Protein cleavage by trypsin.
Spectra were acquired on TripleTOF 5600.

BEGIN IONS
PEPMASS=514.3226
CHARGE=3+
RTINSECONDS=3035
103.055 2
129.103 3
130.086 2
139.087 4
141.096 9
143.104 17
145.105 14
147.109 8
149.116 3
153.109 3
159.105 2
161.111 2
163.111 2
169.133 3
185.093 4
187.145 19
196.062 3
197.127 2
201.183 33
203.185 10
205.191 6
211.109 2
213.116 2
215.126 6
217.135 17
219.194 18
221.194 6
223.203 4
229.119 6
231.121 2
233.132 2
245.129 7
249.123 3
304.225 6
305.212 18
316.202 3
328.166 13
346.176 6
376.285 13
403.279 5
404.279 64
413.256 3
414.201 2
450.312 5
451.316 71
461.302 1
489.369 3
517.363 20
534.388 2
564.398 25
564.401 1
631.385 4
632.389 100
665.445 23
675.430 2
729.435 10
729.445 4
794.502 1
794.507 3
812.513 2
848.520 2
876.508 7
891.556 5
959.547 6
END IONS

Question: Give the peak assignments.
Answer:
ion	m/z
y1	451.316
y2	564.401
y3	665.445
y4	812.513
b1	404.279
b2	517.363
b3	632.389
b4	729.445
b5	876.508
y4-H2O	794.507
y5-H2O	891.556
b6-H2O	959.547
a1	376.285
a2	489.369
int. PF-CO	217.135
int. LD	229.119
int. PF	245.129
int. FT	249.123
int. PFT-H2O	328.166
int. PFT	346.176
intact tag	305.212

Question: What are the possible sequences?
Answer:
#1 (+304.21)-VLDPFTIK(+304.21) (probable)

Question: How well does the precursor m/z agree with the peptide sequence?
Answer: The mass error is -1.7 ppm, as the calculated m/z is 514.3235.